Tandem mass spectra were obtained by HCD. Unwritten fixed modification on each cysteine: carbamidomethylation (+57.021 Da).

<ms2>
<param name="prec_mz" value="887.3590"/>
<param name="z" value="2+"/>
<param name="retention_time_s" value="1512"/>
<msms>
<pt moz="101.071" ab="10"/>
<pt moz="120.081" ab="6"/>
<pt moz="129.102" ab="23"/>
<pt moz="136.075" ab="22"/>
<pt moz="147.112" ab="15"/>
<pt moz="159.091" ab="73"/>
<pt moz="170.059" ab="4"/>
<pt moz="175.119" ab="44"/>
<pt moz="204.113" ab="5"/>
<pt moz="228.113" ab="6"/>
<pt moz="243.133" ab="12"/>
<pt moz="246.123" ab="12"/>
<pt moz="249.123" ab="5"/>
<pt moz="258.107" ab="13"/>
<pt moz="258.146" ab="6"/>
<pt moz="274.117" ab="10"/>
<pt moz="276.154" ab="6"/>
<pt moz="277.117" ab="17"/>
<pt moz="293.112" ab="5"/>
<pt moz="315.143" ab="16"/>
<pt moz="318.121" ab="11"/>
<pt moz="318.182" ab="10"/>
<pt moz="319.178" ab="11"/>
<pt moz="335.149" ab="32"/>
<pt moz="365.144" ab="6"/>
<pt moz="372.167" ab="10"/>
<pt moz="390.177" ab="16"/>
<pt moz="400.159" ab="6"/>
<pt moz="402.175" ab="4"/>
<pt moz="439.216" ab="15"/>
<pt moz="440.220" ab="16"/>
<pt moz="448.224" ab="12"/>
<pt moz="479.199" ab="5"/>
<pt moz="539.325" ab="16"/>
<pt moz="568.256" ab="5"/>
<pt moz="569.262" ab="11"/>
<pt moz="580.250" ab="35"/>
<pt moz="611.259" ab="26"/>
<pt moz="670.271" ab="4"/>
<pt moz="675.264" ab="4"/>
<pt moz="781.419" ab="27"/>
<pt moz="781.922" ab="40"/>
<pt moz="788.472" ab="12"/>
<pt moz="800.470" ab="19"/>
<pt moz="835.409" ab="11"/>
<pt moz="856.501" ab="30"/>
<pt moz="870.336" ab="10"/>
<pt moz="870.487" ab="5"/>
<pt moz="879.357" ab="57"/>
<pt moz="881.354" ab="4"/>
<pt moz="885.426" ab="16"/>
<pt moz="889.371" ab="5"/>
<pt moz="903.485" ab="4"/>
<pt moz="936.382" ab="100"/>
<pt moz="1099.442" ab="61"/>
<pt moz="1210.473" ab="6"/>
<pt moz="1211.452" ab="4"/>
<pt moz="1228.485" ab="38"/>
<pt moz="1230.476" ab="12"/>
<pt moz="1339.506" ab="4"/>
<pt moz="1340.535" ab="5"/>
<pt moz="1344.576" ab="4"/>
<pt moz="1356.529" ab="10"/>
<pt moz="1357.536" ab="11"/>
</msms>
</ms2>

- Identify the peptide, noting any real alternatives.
  1) GSSWQEYGPSDTCGSR, 0.99

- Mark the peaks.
  imm Q = 101.071 | imm Y = 136.075 | imm W = 159.091 | y1 = 175.119 | SW-CO internal = 246.123 | QE internal = 258.107 | SW internal = 274.117 | EY internal = 293.112 | WQ internal = 315.143 | y3 = 319.178 | b4-H2O = 400.159 | SWQ internal = 402.175 | y4 = 479.199 | y5 = 580.250 | y12-NH3^2 = 670.271 | b6 = 675.264 | y8 = 879.357 | y9 = 936.382 | y10 = 1099.442 | y11-H2O = 1210.473 | y11-NH3 = 1211.452 | y11 = 1228.485 | y12-NH3 = 1339.506 | y12 = 1356.529 | y12 isotope = 1357.536

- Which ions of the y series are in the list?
  y1, y3, y4, y5, y8, y9, y10, y11 and y12.

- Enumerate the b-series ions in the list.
  b6.

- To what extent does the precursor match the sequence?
  The m/z should be 887.3603 in theory, so the error is -1.5 ppm.

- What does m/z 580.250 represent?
  The ion at m/z 580.250 is y5, corresponding to the last 5 residues (TCGSR), charge 1+.